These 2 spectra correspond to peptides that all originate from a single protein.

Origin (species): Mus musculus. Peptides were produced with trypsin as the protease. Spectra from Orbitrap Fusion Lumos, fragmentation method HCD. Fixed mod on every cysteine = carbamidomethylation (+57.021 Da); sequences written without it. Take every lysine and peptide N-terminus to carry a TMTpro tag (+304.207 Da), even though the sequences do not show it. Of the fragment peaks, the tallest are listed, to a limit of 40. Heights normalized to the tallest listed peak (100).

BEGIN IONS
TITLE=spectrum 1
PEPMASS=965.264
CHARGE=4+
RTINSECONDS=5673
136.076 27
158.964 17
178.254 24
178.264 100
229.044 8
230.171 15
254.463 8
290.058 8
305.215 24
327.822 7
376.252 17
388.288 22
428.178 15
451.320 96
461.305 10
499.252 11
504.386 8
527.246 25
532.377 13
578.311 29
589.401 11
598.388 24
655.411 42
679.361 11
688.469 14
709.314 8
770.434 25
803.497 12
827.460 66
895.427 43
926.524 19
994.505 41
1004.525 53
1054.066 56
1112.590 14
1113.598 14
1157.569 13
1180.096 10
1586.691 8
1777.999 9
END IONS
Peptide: ASN(deam)TSEVYFDGVKVPSENVLGEVGDGFK
Probability: 95%
Peaks accounted for:
451.320  y1
598.388  y2
655.411  y3
770.434  y4
827.460  y5
926.524  y6
1112.590  y8
376.252  b1
578.311  b3
679.361  b4
895.427  b6
994.505  b7
1157.569  b8
1004.525  b13^2+
1054.066  b14^2+
428.178  int. PSEN
504.386  int. VK-CO
527.246  int. PSENV
532.377  int. VK
589.401  int. GVK
688.469  int. GVKV
136.076  immonium Y
305.215  cleaved tag
1113.598  y8 iso1

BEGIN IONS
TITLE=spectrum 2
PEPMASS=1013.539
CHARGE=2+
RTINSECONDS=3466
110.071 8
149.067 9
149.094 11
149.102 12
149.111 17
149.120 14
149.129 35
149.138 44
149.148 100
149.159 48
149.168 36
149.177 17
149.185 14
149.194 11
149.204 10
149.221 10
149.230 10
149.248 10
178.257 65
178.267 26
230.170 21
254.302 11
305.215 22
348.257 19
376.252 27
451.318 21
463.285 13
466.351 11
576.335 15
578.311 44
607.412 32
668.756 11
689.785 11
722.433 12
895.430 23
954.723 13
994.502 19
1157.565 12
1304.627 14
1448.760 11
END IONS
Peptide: ASN(deam)TSEVYFDGVK
Probability: 99%
Peaks accounted for:
451.318  y1
607.412  y3
722.433  y4
1448.760  y10
376.252  b1
463.285  b2
578.311  b3
895.430  b6
994.502  b7
1157.565  b8
1304.627  b9
348.257  a1
305.215  cleaved tag

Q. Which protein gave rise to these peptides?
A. Very long-chain specific acyl-CoA dehydrogenase, mitochondrial (Acadvl, P50544).

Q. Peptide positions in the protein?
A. ASNTSEVYFDGVK (305-317), ASNTSEVYFDGVKVPSENVLGEVGDGFK (305-332).

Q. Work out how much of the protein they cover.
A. 4% of the sequence (28 out of 656 residues).